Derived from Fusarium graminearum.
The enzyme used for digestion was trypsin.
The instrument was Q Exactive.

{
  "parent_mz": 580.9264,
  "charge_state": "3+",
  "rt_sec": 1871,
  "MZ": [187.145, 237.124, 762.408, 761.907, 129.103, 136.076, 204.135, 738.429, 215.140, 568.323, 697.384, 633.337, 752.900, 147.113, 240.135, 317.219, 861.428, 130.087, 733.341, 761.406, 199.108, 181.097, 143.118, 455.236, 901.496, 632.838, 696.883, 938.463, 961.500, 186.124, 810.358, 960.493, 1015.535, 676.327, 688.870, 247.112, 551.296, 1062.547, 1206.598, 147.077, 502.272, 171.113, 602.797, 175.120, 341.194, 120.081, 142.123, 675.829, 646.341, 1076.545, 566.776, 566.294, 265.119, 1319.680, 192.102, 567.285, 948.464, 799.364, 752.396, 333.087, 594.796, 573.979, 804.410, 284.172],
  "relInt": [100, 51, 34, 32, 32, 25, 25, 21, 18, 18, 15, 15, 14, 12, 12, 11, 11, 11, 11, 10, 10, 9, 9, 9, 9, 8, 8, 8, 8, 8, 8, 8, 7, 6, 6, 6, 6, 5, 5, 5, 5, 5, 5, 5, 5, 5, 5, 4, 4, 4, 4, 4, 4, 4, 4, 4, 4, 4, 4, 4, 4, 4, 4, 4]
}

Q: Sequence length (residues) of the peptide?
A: Residues: 15.

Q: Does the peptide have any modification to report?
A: Yes, the following: carbamidomethylation on C5.

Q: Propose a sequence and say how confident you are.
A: TYGDC(cam)ENYGILNGHK (0.99)

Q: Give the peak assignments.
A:
a2	237.12
y1-H2O	129.10
Imm-Y	136.08
y7	738.43
y5	568.32
y1	147.11
y1-NH3	130.09
y4	455.24
y8	901.50
y9	1015.54
b2-H2O	247.11
y5-NH3	551.30
y3	341.19
b2	265.12
internal GDC(cam)	333.09
y2	284.17

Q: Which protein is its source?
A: Uncharacterized protein (MDCFG202_LOCUS108343, A0A8H3PMP0, Gibberella zeae), residues 91 to 105; the same sequence is also encoded elsewhere (other genes: 1).

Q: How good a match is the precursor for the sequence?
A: We calculate m/z 580.9264, so the error is 0.0 ppm.

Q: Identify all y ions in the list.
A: y1, y2, y3, y4, y5, y7, y8 and y9.

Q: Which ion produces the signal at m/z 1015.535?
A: The peak at m/z 1015.535 is y9: the last 9 residues (NYGILNGHK), charge 1+.